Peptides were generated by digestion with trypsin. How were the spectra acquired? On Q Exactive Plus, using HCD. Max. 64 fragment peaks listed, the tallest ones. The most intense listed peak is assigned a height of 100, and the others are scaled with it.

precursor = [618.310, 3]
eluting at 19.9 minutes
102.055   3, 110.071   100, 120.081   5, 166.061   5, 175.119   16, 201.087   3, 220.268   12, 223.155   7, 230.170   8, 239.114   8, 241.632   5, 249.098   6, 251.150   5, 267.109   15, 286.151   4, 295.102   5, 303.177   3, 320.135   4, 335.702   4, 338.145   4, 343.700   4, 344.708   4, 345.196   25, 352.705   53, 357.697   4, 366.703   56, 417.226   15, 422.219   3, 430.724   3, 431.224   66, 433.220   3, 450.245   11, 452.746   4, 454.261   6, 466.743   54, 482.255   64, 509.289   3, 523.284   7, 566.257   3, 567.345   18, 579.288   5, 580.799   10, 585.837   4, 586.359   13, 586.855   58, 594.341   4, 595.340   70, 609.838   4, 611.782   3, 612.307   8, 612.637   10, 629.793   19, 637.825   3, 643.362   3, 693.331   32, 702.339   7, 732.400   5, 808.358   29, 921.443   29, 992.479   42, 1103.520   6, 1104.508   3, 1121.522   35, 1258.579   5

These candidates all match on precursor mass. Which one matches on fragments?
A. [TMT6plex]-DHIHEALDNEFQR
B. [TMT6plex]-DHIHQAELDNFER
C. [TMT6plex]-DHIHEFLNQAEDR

[TMT6plex]-DHIHEALDNEFQR, candidate A. Matched b and y ions per candidate: 23 for A, 11 for B and 12 for C.

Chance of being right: 99%
Matched peaks: 110.071 [immonium H], 595.340 [b3], 431.224 [b5++], 482.255 [b2], 366.703 [b4++], 466.743 [b6++], 992.479 [y8], 1121.522 [y9], 693.331 [y5], 808.358 [y6], 921.443 [y7], 345.196 [b1], 629.793 [y10++], 567.345 [a3], 175.119 [y1], 267.109 [int. HE], 450.245 [y3], 580.799 [b8++], 612.637 [precursor-NH3+++], 239.114 [int. HE-CO], 230.170 [intact tag], 612.307 [precursor-H2O+++], 702.339 [b10++], 523.284 [b7++], 223.155 [int. HI-CO], 249.098 [int. HE-H2O], 454.261 [a2], 1103.520 [y9-H2O], 732.400 [b4], 251.150 [int. HI], 1258.579 [y10], 120.081 [immonium F], 241.632 [b2++], 579.288 [y4], 338.145 [int. HEA], 357.697 [b4-H2O++], 320.135 [int. HEA-H2O], 286.151 [y2-NH3], 422.219 [b5-H2O++], 303.177 [y2], 433.220 [y3-NH3], 102.055 [immonium E], 201.087 [int. EA], 637.825 [b9++]